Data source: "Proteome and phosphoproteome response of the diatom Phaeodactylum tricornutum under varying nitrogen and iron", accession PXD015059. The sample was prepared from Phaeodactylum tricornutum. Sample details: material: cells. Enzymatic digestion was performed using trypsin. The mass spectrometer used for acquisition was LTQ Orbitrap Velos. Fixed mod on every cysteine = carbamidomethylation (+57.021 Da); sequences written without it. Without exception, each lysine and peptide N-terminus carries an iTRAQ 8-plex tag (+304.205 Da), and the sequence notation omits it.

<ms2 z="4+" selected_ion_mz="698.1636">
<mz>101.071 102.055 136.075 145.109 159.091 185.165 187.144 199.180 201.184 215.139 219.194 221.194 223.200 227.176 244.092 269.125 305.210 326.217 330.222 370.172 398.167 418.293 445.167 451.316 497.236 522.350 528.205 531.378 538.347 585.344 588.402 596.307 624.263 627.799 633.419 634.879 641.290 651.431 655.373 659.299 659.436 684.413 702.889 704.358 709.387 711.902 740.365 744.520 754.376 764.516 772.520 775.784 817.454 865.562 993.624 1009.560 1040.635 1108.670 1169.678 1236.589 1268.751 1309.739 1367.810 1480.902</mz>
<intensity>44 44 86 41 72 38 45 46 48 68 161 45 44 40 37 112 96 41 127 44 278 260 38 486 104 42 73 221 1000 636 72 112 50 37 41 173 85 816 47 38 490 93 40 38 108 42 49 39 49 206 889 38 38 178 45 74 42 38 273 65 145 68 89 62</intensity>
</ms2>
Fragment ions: 451.316 (y1); 538.347 (y2); 651.431 (y3); 326.217 (y3²⁺); 764.516 (y4); 865.562 (y5); 993.624 (y7); 1309.739 (y10); 655.373 (y10²⁺); 711.902 (y11²⁺); 1009.560 (y17²⁺); 418.293 (b1); 531.378 (b2); 659.436 (b3); 772.520 (b4); 1040.635 (b7); 1169.678 (b8); 1268.751 (b9); 1367.810 (b10); 1480.902 (b11); 633.419 (y3-H2O); 744.520 (a4); 187.144 (internal TI-CO); 199.180 (internal IL-CO); 215.139 (internal TI); 227.176 (internal IL); 244.092 (internal NE); 269.125 (internal PGN); 398.167 (internal PGNE); 497.236 (internal PGNEV); 101.071 (imm Q); 102.055 (imm E); 305.210 (tag ion)
Top candidate: LIQLPGNEVVISNDGATILSK (0.99)
Formula: C110[13C]14H213N31[15N]2O38
Calculated monoisotopic mass: 2788.6160 Da
Bonds covered: 15 of 20
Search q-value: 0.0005
Species: Phaeodactylum tricornutum
Precursor neutral mass: 2788.625 Da